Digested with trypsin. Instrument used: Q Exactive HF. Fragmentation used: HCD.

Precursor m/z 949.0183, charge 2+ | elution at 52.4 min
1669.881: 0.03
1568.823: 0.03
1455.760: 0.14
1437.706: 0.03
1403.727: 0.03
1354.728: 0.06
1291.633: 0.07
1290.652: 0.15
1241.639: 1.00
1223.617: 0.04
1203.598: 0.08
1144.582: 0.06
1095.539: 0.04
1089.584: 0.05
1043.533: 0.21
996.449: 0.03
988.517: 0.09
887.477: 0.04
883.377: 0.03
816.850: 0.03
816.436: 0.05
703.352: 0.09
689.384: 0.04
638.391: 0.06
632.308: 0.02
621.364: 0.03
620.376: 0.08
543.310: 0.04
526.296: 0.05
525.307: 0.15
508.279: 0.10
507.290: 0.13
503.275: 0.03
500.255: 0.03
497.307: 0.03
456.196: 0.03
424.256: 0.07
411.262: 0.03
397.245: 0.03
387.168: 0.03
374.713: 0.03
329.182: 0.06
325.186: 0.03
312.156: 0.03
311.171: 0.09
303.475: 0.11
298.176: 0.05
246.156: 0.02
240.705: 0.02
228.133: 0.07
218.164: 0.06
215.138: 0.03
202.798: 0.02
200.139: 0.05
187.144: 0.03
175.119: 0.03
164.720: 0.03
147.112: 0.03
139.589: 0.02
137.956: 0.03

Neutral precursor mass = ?
1896.022 Da. Working: subtract the proton mass 1.00728 from the m/z, then multiply by 2.

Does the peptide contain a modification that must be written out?
No modification to report.

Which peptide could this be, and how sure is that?
QVTITIPTPQENTDIVK (prob. 0.99)

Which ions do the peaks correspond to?
1241.639: y11, 1043.533: y9, 525.307: b5-H2O, 1455.760: y13, 311.171: b3-H2O, 228.133: b2, 424.256: b4-H2O, 638.391: b6-H2O, 329.182: b3, 1354.728: y12, 1144.582: y10, 200.139: a2, 526.296: b5-NH3, 1223.617: y11-H2O, 543.310: b5, 689.384: y6, 215.138: TI internal, 1669.881: y15, 1568.823: y14, 187.144: TI-CO internal, 312.156: b3-NH3, 147.112: y1

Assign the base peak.
The ion y11 accounts for m/z 1241.639: the last 11 residues (PTPQENTDIVK), charge 1+.

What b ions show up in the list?
b2, b3 and b5.

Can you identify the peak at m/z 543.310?
m/z 543.310, ion b5, the first 5 residues (QVTIT), charge 1+.